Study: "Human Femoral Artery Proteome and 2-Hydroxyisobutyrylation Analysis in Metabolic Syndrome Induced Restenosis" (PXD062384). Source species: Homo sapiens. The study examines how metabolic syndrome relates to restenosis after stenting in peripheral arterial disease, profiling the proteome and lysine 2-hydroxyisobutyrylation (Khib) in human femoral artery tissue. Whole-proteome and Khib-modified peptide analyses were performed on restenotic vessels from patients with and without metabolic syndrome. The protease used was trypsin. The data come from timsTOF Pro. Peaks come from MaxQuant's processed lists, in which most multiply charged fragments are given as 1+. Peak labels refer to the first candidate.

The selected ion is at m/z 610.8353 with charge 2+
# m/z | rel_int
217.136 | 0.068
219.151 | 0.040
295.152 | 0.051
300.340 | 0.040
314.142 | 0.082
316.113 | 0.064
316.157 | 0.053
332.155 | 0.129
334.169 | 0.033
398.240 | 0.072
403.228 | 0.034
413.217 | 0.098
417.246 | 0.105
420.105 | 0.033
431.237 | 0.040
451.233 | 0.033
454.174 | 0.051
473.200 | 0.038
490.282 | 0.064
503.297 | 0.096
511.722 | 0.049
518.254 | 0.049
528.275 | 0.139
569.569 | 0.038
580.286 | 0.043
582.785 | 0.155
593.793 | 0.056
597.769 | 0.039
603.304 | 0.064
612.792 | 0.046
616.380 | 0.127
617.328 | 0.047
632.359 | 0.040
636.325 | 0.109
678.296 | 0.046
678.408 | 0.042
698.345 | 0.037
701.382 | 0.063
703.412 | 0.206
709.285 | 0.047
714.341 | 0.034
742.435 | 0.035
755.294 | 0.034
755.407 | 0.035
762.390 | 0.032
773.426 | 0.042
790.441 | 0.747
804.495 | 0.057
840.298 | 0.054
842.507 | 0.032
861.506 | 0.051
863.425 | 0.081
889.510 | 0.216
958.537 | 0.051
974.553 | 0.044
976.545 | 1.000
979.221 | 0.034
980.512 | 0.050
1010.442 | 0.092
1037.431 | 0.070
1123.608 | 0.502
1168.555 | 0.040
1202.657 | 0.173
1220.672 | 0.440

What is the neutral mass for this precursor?
Computed: 1219.656 Da. Method: (m/z − 1.00728) × 2.

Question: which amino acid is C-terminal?
Arginine, R.

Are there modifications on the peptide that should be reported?
No.

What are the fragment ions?
503.30 = y4, 616.38 = y5, 703.41 = y6, 790.44 = y7, 889.51 = y8, 976.55 = y9, 1123.61 = y10, 332.16 = b3, 431.24 = b4, 518.25 = b5, 773.43 = y7-NH3, 958.54 = y9-H2O, 413.22 = b4-H2O, 217.14 = a2, 1220.67 = precursor

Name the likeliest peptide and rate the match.
  PFSVSSISQLR (99%)